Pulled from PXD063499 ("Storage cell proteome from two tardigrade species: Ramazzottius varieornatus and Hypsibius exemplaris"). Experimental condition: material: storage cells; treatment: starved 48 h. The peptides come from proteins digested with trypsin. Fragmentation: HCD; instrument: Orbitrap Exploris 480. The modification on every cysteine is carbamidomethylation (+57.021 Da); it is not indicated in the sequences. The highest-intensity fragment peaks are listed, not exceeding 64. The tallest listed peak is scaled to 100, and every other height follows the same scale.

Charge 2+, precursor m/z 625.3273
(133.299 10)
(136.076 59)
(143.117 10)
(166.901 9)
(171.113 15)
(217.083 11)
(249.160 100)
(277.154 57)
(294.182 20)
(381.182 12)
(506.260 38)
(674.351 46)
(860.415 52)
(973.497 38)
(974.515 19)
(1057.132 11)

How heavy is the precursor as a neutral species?
The m/z less the proton mass (1.00728), all multiplied by 2, is 1248.640 Da.

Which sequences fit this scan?
LYIGEPAPDFK (secure, 99%)

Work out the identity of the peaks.
ion	m/z
y(2)	294.182
y(4)	506.260
y(6)	674.351
y(8)	860.415
y(9)	973.497
b(2)	277.154
a(2)	249.160
internal IG-CO	143.117
internal IG	171.113
imm(Y)	136.076

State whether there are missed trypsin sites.
No site was missed.

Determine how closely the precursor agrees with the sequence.
The error is +0.8 ppm, given a calculated m/z of 625.3268.